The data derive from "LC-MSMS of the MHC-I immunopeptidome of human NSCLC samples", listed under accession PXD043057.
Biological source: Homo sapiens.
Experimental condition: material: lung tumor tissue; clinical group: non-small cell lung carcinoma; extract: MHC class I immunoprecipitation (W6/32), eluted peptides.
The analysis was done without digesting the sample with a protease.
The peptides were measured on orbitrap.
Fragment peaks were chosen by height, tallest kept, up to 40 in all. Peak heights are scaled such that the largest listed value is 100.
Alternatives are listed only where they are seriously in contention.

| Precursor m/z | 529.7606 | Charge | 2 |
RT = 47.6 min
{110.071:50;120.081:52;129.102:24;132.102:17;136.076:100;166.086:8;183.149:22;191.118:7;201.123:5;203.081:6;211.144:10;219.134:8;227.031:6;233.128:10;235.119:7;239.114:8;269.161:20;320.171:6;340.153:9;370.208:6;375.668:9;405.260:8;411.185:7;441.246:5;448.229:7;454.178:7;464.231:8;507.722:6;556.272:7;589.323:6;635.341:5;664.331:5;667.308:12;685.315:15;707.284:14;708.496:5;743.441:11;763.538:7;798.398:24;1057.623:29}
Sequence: YPLEDATHI (confidence 99%)
Modified residues: none
Molecular formula: C48H71N11O16
Calculated monoisotopic mass: 1057.5080 Da
Error: -1.3 ppm
Matched intensity: 54%
Cleavages seen: 8 of 8
Source protein: Ganglioside-induced differentiation-associated protein 2 (GDAP2, Q9NXN4)
Position in protein: 176-184
Protein's organism: Homo sapiens
Measured neutral mass: 1057.507 Da
Labelled peaks: 132.102 y1 +I, 269.161 y2 +H, 370.208 y3 +T, 441.246 y4 +A, 556.272 y5 +D, 685.315 y6 +E, 798.398 y7 +L, 448.229 y8^2 +P, 667.308 y6-H2O, 233.128 a2, 183.149 internal PL-CO, 211.144 internal PL, 239.114 internal TH, 110.071 immonium H, 136.076 immonium Y